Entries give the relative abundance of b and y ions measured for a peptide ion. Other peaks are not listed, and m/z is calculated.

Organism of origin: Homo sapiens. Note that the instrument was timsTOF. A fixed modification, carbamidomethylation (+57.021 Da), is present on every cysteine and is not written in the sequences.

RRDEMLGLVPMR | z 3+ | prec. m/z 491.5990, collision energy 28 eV
	279.143 <66> b4++
	401.205 <53> b6++
	403.212 <76> y3
	428.236 <40> b3
	429.716 <21> b7++
	486.258 <79> b8++
	502.281 <21> y4
	535.792 <100> b9++
	557.279 <44> b4
	584.319 <56> b10++
	615.365 <30> y5
	649.839 <52> b11++
	672.386 <14> y6
	785.470 <28> y7
	916.511 <35> y8
	971.509 <31> b8
	1045.553 <28> y9
	1070.578 <31> b9
	1160.580 <22> y10

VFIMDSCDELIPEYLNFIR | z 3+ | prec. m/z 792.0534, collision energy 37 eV
	247.144 <10> b2
	275.161 <4> y4++
	288.203 <2> y2
	360.228 <6> b3
	413.235 <3> y6++
	435.271 <5> y3
	491.269 <4> b4
	526.282 <87> y8++
	549.314 <11> y4
	582.824 <4> y9++
	606.296 <6> b5
	662.398 <15> y5
	693.328 <6> b6
	761.401 <1> y12++
	825.462 <25> y6
	853.358 <3> b7
	954.504 <13> y7
	968.385 <2> b8
	1051.557 <100> y8
	1097.428 <18> b9
	1138.042 <2> y18++
	1164.641 <1> y9
	1210.512 <18> b10
	1277.725 <3> y10
	1323.596 <2> b11
	1521.795 <1> y12

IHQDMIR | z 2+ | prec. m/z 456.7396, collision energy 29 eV
	251.150 <68> b2
	288.203 <41> y2
	379.209 <100> b3
	419.243 <76> y3
	534.270 <89> y4
	662.329 <85> y5
	799.388 <43> y6

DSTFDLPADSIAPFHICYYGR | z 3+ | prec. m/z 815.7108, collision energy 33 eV
	304.114 <10> b3
	451.182 <22> b4
	484.724 <10> y7++
	558.267 <8> y4
	566.209 <33> b5
	606.785 <6> y9++
	642.303 <8> y10++
	679.293 <25> b6
	698.845 <12> y11++
	718.298 <8> y5
	742.361 <18> y12++
	776.346 <7> b7
	799.875 <15> y13++
	835.393 <14> y14++
	847.383 <7> b8
	883.920 <100> y15++
	940.462 <7> y16++
	968.441 <5> y7
	997.975 <7> y17++
	1071.509 <8> y18++
	1115.509 <10> y8
	1122.033 <7> y19++
	1165.549 <5> y20++
	1212.562 <6> y9
	1233.563 <7> b12
	1283.599 <5> y10